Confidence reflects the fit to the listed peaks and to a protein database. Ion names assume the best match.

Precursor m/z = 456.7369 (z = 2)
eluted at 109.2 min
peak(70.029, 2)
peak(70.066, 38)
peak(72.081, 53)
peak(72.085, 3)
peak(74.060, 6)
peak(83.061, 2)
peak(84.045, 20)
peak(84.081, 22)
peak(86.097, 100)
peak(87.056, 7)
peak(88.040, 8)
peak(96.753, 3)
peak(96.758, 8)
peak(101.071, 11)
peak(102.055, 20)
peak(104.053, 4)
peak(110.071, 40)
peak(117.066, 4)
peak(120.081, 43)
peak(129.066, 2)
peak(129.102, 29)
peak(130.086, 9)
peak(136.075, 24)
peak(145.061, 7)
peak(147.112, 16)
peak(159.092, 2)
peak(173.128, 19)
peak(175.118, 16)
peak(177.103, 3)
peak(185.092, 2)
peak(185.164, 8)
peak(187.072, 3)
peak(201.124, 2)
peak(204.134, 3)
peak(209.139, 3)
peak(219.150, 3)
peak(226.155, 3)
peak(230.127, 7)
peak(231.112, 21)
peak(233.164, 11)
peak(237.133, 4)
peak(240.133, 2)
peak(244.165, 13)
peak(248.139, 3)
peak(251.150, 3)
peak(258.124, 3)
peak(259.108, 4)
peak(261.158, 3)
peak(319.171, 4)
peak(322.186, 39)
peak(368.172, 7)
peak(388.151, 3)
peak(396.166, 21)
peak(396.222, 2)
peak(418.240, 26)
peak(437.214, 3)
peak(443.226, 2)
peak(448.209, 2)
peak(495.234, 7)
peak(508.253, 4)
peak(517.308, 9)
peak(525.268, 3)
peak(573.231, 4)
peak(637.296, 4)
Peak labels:
- 175.118: y1
- 319.171: y3
- 418.240: y4
- 517.308: y5
- 259.108: b2
- 396.166: b3
- 495.234: b4
- 84.045: a1
- 231.112: a2
- 368.172: a3
- 72.081: imm V
- 101.071: imm Q
- 110.071: imm H
- 120.081: imm F
Interpretation: (pyro)-QFHVVSGR (prob. 95%)
Precursor mass error: -2.3 ppm
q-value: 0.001
Source protein: RRM domain-containing protein (TRIADDRAFT_63876, B3RVS7)
Residues: 225-232
Precursor neutral mass: 911.459 Da
Stretches of unproven order: Q1-F2, S6-G7

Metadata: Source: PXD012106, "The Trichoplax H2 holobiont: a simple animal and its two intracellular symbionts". Derived from Trichoplax sp. H2. Digestion was done with trypsin. For these measurements the instrument was Q Exactive and fragmentation was done by HCD.